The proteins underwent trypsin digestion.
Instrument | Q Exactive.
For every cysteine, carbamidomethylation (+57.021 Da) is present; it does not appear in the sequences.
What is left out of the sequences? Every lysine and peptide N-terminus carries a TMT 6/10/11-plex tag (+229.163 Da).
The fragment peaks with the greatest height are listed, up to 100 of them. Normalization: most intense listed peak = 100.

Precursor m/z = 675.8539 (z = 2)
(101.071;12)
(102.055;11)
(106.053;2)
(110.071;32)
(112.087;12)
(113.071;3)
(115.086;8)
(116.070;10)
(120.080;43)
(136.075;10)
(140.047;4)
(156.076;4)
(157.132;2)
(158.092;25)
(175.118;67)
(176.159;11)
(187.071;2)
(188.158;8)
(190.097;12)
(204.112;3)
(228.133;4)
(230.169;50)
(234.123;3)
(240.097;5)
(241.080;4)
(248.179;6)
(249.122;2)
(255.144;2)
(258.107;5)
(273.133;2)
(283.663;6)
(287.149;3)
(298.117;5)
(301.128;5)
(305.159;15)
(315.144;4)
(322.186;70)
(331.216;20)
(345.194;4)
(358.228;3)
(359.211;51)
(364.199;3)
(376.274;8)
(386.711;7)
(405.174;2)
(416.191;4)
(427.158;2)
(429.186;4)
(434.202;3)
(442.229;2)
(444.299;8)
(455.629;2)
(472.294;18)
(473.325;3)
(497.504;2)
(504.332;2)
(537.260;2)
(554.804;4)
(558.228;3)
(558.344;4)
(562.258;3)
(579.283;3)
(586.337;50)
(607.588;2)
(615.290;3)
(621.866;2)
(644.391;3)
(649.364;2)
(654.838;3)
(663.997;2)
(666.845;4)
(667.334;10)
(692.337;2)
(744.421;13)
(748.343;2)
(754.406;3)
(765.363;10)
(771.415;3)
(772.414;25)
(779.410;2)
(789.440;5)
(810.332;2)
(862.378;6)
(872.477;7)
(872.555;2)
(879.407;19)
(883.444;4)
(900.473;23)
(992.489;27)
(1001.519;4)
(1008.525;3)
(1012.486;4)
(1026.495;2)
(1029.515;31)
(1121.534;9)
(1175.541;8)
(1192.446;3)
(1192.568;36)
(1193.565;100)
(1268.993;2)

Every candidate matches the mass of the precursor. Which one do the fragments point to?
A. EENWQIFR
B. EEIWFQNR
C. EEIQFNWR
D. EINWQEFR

Which one? D, EINWQEFR.

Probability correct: 0.99
Ion assignments:
101.071 immonium Q
102.055 immonium E
112.087 immonium R-NH3
120.080 immonium F
158.092 y1-NH3
175.118 y1
228.133 internal IN
230.169 intact tag
240.097 internal QE-H2O
258.107 internal QE
273.133 internal NW-CO
287.149 internal WQ-CO
301.128 internal NW
305.159 y2-NH3
315.144 internal WQ
322.186 y2
331.216 a1
359.211 b1
405.174 internal QEF
429.186 internal NWQ
434.202 y3-NH3
444.299 a2
472.294 b2
558.228 internal NWQE
558.344 a3
562.258 y4-NH3
579.283 y4
586.337 b3
666.845 precursor-H2O 2+
667.334 precursor-NH3 2+
744.421 a4
748.343 y5-NH3
754.406 b4-H2O
765.363 y5
772.414 b4
862.378 y6-NH3
872.477 a5
879.407 y6
883.444 b5-NH3
900.473 b5
992.489 y7
1001.519 a6
1012.486 b6-NH3
1029.515 b6